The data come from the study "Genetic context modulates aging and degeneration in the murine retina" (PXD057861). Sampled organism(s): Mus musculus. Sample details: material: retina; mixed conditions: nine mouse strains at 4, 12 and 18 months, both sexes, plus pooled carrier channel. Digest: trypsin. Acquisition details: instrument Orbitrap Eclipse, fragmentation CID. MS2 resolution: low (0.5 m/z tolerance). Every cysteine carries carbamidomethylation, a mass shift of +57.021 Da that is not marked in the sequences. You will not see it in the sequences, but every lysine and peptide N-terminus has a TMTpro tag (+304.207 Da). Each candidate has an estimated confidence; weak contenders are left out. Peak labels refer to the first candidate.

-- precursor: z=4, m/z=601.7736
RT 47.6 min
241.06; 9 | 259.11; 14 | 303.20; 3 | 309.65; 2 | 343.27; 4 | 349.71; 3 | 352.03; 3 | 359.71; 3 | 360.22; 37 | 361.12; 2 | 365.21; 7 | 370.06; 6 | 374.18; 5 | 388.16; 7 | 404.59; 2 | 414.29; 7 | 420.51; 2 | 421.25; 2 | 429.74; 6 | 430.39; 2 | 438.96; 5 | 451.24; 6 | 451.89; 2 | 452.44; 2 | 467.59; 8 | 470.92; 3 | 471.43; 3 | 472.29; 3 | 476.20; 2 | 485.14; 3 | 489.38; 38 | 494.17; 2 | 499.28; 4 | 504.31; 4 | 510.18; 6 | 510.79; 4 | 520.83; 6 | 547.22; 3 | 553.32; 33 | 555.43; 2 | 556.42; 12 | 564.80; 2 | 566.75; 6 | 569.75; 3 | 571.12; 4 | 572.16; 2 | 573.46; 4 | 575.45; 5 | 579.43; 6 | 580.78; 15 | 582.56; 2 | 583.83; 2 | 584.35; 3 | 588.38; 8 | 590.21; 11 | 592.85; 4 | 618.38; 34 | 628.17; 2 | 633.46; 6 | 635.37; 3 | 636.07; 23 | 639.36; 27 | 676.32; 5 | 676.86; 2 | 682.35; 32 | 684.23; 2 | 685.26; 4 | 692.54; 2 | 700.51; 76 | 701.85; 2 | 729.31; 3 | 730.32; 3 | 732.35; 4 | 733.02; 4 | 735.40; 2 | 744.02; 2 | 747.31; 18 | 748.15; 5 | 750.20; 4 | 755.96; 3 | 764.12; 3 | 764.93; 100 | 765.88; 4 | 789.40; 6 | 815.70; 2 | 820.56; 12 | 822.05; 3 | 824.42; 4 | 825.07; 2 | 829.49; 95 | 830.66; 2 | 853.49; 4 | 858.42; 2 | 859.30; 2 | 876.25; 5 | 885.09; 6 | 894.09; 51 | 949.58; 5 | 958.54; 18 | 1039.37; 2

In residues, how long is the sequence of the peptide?
17 residues long.

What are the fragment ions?
303.20: y2 +QR | 360.22: y3 +G | 489.38: y4 +E | 618.38: y5 +E | 747.31: y6 +E | 636.07: b8 2+ | 700.51: b9 2+ +E | 764.93: b10 2+ +E | 829.49: b11 2+ +E | 894.09: b12 2+ +E | 958.54: b13 2+ +E | 820.56: b11-H2O 2+ | 361.12: y3 isotope | 748.15: y6 isotope

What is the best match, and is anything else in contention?
DLIHDQDEEEEEEEGQR
Estimated probability: 0.99

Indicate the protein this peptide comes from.
NSFL1 cofactor p47 (Nsfl1c, Q9CZ44), residues 77 to 93.

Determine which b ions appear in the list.
b8, b9, b10, b11, b12 and b13.

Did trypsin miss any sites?
It has none.

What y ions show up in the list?
y2, y3, y4, y5 and y6.